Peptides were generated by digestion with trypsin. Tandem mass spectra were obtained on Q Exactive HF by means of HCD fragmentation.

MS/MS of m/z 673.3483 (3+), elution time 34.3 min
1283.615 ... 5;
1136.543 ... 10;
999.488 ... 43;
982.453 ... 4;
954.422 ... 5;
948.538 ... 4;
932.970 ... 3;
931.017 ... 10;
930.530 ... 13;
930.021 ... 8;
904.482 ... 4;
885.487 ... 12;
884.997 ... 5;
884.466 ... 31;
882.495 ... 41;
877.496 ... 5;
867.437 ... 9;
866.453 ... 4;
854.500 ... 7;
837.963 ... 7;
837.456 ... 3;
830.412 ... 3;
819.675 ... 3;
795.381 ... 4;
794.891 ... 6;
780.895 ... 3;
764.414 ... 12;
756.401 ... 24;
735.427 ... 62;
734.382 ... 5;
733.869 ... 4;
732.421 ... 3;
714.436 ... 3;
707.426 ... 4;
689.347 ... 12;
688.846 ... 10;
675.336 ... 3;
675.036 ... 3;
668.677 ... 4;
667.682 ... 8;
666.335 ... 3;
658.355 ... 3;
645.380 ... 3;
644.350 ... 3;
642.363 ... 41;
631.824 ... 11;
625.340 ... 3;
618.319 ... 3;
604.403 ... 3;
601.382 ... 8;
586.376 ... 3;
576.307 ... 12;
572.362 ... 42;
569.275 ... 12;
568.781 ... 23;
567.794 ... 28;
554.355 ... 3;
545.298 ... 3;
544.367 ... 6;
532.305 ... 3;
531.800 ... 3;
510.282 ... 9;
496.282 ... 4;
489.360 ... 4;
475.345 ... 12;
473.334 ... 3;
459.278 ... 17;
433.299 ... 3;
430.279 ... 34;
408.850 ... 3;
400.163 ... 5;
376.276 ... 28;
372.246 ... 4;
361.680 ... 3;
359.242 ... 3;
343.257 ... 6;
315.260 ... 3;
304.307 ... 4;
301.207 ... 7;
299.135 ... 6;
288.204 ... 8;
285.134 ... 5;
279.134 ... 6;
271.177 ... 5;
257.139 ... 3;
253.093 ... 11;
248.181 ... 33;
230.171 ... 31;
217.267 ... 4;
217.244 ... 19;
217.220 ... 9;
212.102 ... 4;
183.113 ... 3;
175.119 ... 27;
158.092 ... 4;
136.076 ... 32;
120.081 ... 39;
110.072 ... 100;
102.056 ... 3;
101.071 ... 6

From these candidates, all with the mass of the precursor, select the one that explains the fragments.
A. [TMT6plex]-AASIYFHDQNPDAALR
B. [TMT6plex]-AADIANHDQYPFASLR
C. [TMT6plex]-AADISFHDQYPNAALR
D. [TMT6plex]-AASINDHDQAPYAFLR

[TMT6plex]-AASIYFHDQNPDAALR, labeled A. Matched ions (b and y): 23 for A, 4 for B, 10 for C and 8 for D.

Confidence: 0.99
Peak assignments:
101.07	imm. Q
110.07	imm. H
120.08	imm. F
136.08	imm. Y
158.09	y1-NH3
175.12	y1
212.10	internal NP
230.17	cleaved tag
253.09	internal HD
257.14	internal FH-CO
271.18	y2-NH3
285.13	internal FH
288.20	y2
301.21	b1
359.24	y3
372.25	b2
400.16	internal FHD
430.28	y4
459.28	b3
510.28	b7^2
544.37	a4
554.36	b4-H2O
567.79	b8^2
568.78	y10^2
572.36	b4
631.82	b9^2
642.36	y6
688.85	b10^2
689.35	b10^2 M+1
707.43	a5
735.43	b5
756.40	y7
794.89	b12^2
830.41	b13^2
854.50	a6
866.45	y8-H2O
867.44	y8-NH3
882.50	b6
884.47	y8
982.45	y9-NH3
999.49	y9
1136.54	y10
1283.62	y11